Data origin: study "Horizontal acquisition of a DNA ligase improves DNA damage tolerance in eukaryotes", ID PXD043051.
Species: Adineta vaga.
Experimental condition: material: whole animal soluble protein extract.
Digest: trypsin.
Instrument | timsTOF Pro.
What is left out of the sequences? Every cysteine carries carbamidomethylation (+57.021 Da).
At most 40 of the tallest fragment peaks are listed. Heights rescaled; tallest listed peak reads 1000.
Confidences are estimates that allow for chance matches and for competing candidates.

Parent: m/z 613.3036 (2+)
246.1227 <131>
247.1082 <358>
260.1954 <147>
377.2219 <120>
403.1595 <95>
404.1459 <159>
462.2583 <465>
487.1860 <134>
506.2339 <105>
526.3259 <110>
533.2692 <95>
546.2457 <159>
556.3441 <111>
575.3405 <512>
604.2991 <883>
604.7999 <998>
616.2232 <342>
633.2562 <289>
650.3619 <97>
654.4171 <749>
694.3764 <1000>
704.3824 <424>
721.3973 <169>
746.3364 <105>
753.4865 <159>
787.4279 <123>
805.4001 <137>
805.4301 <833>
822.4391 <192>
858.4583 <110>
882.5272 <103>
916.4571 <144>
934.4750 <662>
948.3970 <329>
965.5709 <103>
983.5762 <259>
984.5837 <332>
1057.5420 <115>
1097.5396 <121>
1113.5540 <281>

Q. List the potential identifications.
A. QYETELSDLK - 99%

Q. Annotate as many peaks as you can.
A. {"y2": 260.20, "b3-H2O": 403.16, "b3-NH3": 404.15, "y4": 462.26, "y5": 575.34, "precursor-H2O^2": 604.30, "precursor-H2O^2+i": 604.80, "b5-H2O": 633.26, "y6": 704.38, "b6-H2O": 746.34, "y7-H2O": 787.43, "y7": 805.43, "y8-H2O": 916.46, "y8": 934.48, "b8-H2O": 948.40, "y9": 1097.54}

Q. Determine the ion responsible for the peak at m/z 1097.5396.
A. The identity of the m/z 1097.5396 peak is y9: the last 9 residues (YETELSDLK), charge 1+.

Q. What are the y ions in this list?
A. y2, y4, y5, y6, y7, y8 and y9.